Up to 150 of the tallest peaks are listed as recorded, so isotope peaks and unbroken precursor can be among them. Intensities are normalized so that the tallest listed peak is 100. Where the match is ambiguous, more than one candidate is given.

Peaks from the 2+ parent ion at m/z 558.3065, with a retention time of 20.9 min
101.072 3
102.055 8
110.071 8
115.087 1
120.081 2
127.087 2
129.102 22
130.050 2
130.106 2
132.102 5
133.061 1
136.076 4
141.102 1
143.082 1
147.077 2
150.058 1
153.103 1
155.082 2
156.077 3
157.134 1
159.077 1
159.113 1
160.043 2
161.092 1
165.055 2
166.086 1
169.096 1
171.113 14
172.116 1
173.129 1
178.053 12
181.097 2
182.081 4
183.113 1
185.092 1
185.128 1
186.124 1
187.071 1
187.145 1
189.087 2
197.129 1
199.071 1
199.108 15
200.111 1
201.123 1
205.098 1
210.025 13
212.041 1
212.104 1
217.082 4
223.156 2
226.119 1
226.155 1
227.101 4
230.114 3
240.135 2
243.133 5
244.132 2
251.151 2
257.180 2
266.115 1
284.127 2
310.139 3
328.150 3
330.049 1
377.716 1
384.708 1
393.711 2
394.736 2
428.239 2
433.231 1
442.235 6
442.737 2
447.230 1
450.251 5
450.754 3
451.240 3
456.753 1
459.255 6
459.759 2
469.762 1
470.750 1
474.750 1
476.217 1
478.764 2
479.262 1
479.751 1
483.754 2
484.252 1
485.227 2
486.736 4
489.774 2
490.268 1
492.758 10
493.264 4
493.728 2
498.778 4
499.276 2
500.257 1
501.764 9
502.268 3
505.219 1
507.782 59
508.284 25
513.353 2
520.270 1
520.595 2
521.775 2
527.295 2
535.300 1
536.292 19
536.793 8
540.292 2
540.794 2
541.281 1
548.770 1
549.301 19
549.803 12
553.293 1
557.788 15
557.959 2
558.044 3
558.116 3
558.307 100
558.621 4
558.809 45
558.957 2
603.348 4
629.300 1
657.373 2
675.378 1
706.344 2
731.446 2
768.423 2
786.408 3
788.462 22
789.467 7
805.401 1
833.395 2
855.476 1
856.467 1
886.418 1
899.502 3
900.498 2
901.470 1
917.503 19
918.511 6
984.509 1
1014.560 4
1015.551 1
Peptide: TPEGKRVSEL
Confidence: 0.99
Modified residues: none
Precursor error: +0.2 ppm
Fragment assignments: 102.055 -> imm(E); 132.102 -> y1; 159.077 -> int. EG-CO; 171.113 -> a2; 172.116 -> a2 iso1; 181.097 -> b2-H2O; 186.124 -> int. GK; 187.071 -> int. EG; 189.087 -> int. SE-CO; 199.071 -> int. SE-H2O; 199.108 -> b2; 200.111 -> b2 iso1; 217.082 -> int. SE; 227.101 -> int. PE; 243.133 -> y2-H2O; 266.115 -> int. PEG-H2O; 284.127 -> int. PEG; 310.139 -> b3-H2O; 328.150 -> b3; 394.736 -> y7++; 428.239 -> b8++; 450.251 -> y8-H2O++; 450.754 -> y8-H2O++ iso1; 459.255 -> y8++; 459.759 -> y8++ iso1; 483.754 -> b9-H2O++; 484.252 -> b9-H2O++ iso1; 492.758 -> b9++; 493.264 -> b9++ iso1; 498.778 -> y9-H2O++; 499.276 -> y9-H2O++ iso1; 507.782 -> y9++; 508.284 -> y9++ iso1; 549.301 -> parent-H2O++; 549.803 -> parent-H2O++ iso1; 558.307 -> parent++; 558.809 -> parent++ iso1; 603.348 -> y5; 731.446 -> y6; 788.462 -> y7; 789.467 -> y7 iso1; 899.502 -> y8-H2O; 900.498 -> y8-H2O iso1; 917.503 -> y8; 918.511 -> y8 iso1; 984.509 -> b9; 1014.560 -> y9

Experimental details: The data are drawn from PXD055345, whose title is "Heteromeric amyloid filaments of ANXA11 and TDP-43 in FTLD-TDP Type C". Derived from Homo sapiens. Experimental condition: material: prefrontal cortex, sarkosyl-insoluble filament extract; clinical group: FTLD-TDP type C; extract: sarkosyl-insoluble, chymotrypsin digest; fraction: 1. The peptides come from proteins digested with chymotrypsin. Fragmentation: HCD; instrument: Q Exactive Plus.